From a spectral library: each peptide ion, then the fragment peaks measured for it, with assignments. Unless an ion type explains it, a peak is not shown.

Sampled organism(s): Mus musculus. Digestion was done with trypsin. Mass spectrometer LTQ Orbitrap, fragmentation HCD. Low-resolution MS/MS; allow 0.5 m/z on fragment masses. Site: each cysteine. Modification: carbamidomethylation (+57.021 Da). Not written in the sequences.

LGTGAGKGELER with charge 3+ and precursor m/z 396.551
143.1	16	a2+
171.1	23	b2+
175.1	47	y1+
287.1	10	y2-NH3+
304.2	15	y2+
366.2	17	y6++
417.3	24	y3+
430.3	22	y8++
458.8	46	y9++
509.4	23	y10++
537.8	43	y11++
546.4	10	y4+
603.4	100	y5+
604.4	32	y5+ 13C
788.5	40	y7+
789.6	15	y7+ 13C
859.5	13	y8+
916.5	19	y9+
Confidence: 99%

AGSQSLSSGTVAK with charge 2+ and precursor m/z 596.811
129.1	46	b2+
147.1	31	y1+
198.1	16	b3-H2O+
216.1	39	b3+
218.1	28	y2+
317.3	11	y3+
325.2	9	y7++
326.2	14	b4-H2O+
414.2	8	b5-NH3+
431.2	8	b5+
475.2	10	y5+
526.3	9	b6-H2O+
552.3	8	y12-H2O++
562.4	32	y6+
587.8	21	precursor-H2O++
649.4	89	y7+
650.4	24	y7+ 13C
762.5	50	y8+
763.5	13	y8+ 13C
849.5	100	y9+
850.5	45	y9+ 13C
859.4	11	b10-NH3+
860.5	7	b10-NH3+ 13C
960.6	9	y10-NH3+
977.5	8	y10+
1046.5	12	b12+
Confidence: 99%